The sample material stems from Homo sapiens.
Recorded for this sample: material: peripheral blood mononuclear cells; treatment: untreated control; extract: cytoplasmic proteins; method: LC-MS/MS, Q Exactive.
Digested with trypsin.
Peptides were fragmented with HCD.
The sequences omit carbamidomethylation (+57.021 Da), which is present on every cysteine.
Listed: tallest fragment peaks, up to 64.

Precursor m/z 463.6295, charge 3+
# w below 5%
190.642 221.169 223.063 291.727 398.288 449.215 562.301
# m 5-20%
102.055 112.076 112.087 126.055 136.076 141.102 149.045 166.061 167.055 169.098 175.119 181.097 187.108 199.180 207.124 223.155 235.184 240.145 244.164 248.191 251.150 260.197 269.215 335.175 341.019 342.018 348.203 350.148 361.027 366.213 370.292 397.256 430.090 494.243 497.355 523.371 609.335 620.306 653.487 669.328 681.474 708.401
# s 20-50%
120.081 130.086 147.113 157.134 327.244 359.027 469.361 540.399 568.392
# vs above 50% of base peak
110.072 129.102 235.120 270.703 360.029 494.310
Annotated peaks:
147.113  y1 +K
260.197  y2 +I
397.256  y3 +H
494.310  y4 +P
609.335  y5 +D
708.401  y6 +V
398.288  b3 +RKL
497.355  b4 +V
568.392  b5 +A
681.474  b6 +I
129.102  y1-H2O
130.086  y1-NH3
190.642  b3-H2O++
370.292  a3
469.361  a4
540.399  a5
348.203  internal PHI
350.148  internal DPH
449.215  internal VDPH
110.072  immonium H
112.087  immonium R-NH3
Candidate: RKLVAIVDPHIK [confident]
Modified residues: none
Elemental formula: C64H113N19O15
Theoretical neutral mass: 1387.8664 Da
Precursor error: +0.2 ppm
Cleavages seen: 9 of 11
Protein match: Neutral alpha-glucosidase AB (GANAB, Q14697)
Location: 461-472
Species: Homo sapiens